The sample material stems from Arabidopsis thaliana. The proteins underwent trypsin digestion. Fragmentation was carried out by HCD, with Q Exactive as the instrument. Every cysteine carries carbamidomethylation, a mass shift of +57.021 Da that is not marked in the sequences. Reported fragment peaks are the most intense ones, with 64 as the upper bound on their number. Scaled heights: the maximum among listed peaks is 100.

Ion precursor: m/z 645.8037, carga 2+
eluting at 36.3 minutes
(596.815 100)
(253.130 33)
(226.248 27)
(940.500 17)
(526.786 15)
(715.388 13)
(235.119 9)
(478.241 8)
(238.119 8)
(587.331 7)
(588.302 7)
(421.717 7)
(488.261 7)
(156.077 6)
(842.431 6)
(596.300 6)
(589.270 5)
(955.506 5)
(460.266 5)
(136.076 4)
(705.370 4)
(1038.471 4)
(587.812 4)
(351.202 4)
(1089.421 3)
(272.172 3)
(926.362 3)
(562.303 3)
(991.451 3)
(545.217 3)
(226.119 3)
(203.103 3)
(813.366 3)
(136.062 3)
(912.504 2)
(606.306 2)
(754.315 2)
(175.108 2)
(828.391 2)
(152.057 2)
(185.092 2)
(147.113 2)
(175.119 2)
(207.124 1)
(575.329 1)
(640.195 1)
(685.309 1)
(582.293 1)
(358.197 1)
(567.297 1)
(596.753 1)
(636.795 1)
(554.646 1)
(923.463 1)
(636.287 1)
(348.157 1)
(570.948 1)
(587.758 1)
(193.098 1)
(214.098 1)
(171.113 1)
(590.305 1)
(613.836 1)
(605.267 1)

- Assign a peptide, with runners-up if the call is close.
  S(+79.97)APLHVQPQPH
Probability correct: 0.99

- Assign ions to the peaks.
  m/z 156.077: y1
m/z 253.130: y2
m/z 478.241: y4
m/z 606.306: y5
m/z 705.370: y6
m/z 842.431: y7
m/z 421.717: y7++
m/z 955.506: y8
m/z 526.786: y9++
m/z 562.303: y10++
m/z 685.309: b6
m/z 813.366: b7
m/z 1038.471: b9
m/z 235.119: y2-H2O
m/z 589.270: y5-NH3
m/z 238.119: b3-H3PO4
m/z 351.202: b4-H3PO4
m/z 488.261: b5-H3PO4
m/z 587.331: b6-H3PO4
m/z 715.388: b7-H3PO4
m/z 358.197: b7-H3PO4++
m/z 940.500: b9-H3PO4
m/z 596.815: prec-H3PO4++
m/z 636.795: prec-H2O++
m/z 226.119: QP internal
m/z 575.329: PLHVQ internal

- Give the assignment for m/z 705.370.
  The ion observed at m/z 705.370 is y6. It represents the last 6 residues (VQPQPH), charge 1+.

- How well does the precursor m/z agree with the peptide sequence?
  The mass error is +0.8 ppm, as the calculated m/z is 645.8032.

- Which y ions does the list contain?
  y1, y2, y4, y5, y6, y7, y8, y9 and y10.